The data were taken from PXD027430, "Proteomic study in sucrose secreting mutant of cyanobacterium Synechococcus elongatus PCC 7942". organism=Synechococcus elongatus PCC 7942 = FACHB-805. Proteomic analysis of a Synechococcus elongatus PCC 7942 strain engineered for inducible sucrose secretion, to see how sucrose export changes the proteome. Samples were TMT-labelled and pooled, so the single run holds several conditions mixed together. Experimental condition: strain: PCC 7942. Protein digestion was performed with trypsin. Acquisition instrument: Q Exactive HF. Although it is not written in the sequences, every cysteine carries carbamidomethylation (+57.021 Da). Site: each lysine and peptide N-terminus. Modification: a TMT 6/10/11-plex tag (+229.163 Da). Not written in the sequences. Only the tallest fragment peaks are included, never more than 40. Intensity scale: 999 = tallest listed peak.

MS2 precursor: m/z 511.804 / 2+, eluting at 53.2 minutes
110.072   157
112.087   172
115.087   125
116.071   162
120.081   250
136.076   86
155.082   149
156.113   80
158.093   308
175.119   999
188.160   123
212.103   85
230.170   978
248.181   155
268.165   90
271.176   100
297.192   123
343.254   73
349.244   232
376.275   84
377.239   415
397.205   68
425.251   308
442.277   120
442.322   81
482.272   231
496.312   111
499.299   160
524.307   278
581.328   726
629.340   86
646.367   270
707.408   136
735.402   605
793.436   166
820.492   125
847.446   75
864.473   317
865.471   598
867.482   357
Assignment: FFGPGLR
Match confidence: high
Mods: only the fixed ones | Calculated mass: 1021.5912 Da | Explained intensity: 70% | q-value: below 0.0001 | From protein: DUF2854 domain-containing protein (Synpcc7942_1497, Q31N42) | Organism: Synechococcus elongatus
Fragment assignments: 175.12 y1+; 230.17 cleaved tag; 581.33 b3+; 735.40 b5+; 377.24 b1+; 425.25 y4-NH3+; 158.09 y1-NH3+; 524.31 b2+; 646.37 y6+; 120.08 imm. F; 349.24 a1+; 482.27 y5-NH3+; 112.09 imm. R-NH3; 499.30 y5+; 155.08 internal-GP; 707.41 a5+; 442.28 y4+; 496.31 a2+; 271.18 y2-NH3+; 268.17 internal-PGL; 629.34 y6-NH3+; 212.10 internal-GPG